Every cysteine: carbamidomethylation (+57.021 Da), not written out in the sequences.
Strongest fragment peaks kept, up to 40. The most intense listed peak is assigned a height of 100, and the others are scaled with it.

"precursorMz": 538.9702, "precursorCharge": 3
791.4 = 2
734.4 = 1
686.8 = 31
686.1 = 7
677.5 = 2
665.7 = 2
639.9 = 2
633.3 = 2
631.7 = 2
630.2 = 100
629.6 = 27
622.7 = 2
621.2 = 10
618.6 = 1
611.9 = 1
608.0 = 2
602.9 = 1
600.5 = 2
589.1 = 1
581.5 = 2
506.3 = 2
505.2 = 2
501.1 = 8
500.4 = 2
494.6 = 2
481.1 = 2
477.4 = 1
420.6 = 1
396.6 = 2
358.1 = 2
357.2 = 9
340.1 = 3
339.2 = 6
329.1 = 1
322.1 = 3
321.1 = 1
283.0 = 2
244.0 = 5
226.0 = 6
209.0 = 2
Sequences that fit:
1. DKIPSIGLGTWRSGK, probability 99%
Formula: C72H119N21O21
Monoisotopic mass: 1613.8889 Da
Precursor mass error: -0.1 ppm
Bonds covered: 5 of 14
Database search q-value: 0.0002
Measured neutral mass: 1613.889 Da
Assigned peaks: b2-H2O 226.0, b2 244.0, b3-H2O 339.2, b3 357.2, b3 iso1 358.1, y9++ 481.1, y11++ 581.5, y12-H2O++ or y12-NH3++ 621.2, y12++ 630.2, y13++ 686.8, y7 791.4

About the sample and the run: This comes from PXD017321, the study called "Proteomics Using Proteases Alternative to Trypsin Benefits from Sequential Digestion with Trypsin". Sample species: Schizosaccharomyces pombe OY26. Acquired on LTQ Orbitrap Elite with CID. Expect fragment mass errors of up to 0.5 m/z.